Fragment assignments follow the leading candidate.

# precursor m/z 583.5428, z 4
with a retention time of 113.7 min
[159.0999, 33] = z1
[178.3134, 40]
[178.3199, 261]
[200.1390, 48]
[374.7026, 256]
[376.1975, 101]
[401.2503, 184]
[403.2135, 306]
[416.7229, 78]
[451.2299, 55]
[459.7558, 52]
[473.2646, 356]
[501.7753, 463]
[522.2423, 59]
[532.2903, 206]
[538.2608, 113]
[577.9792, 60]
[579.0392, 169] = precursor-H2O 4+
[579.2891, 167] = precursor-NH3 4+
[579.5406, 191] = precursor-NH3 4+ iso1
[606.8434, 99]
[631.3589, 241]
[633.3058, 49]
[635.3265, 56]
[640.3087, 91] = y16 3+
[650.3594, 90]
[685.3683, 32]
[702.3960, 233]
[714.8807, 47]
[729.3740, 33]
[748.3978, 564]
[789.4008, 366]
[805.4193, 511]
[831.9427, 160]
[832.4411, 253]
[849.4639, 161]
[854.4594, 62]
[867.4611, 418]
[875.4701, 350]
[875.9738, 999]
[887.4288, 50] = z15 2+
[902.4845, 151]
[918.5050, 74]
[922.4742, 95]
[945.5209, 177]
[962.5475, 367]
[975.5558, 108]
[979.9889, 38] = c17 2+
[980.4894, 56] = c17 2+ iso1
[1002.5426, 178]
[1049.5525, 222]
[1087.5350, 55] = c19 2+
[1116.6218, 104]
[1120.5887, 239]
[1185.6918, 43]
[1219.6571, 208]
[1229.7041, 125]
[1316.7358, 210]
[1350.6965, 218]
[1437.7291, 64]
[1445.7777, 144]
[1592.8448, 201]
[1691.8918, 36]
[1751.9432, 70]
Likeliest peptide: EALVEYLSAHLDKLDEDSQR
How sure: probable, 90%
Mods: none; Formula: C100H159N27O37; Theoretical neutral mass: 2330.1390 Da; Precursor mass error: +1.3 ppm; Intensity explained: 8%; Cleavages seen: 4 of 19; Order taken from the database: E1-V4, Y6-D17, S18-Q19
Another precursor seems to contribute: AKPSMVAFIGPLSEFR, 3+, precursor 583.98. Ions: b2 200.14, y3 451.23, y4 538.26, b7 685.37, y6 748.40, y7 805.42, b8 832.44, y8 918.51, b9 945.52, b10 1002.54

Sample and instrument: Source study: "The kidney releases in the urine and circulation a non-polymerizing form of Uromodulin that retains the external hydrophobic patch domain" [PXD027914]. Recorded for this sample: organism: Homo sapiens; method: Orbitrap Fusion Lumos, trypsin digest, EThcD. The enzyme used for digestion was trypsin. Fragmented using EThcD.